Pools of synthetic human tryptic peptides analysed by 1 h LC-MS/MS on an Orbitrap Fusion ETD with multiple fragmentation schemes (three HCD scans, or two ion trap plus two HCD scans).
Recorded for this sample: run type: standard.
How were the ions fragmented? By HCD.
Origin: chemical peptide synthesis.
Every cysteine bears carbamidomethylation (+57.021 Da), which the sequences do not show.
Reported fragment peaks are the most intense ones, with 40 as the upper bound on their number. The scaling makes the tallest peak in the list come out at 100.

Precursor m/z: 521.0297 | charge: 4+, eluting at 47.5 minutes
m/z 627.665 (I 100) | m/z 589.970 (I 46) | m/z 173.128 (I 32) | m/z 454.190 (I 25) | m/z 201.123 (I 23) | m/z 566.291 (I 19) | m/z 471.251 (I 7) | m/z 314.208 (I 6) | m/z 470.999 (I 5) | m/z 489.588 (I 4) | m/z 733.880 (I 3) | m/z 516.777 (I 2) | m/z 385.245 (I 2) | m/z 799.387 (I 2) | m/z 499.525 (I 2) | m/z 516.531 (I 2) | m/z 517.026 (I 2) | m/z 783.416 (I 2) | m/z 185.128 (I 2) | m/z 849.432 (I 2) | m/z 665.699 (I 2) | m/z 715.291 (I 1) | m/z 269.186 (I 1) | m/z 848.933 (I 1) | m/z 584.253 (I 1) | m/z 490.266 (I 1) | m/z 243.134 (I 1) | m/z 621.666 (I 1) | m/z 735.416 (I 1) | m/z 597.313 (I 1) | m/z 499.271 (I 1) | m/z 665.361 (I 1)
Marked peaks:
  627.665 y17+++
  589.970 y16+++
  173.128 a2
  201.123 b2
  566.291 y15+++
  471.251 y8-NH3++
  314.208 b3
  470.999 y17++++
  489.588 y13+++
  733.880 y13++
  516.777 precursor-NH3++++
  385.245 b4
  499.525 y18++++ iso1
  516.531 precursor-H2O++++
  517.026 precursor-NH3++++ iso1
  783.416 y14++
  185.128 int(LA)
  849.432 y15++ iso1
  665.699 y18+++ iso1
  848.933 y15++
  597.313 y5
  499.271 y18++++
  665.361 y18+++
Sequence: SLLAMVGHQVSFTLHEGVR
Confidence: fairly high
PTMs: none
Formula: C92H149N27O26S
Backbone bonds with an ion: 7 of 18
Observed mass: 2080.090 Da
Order not shown by the fragments: G7-L14, H15-R19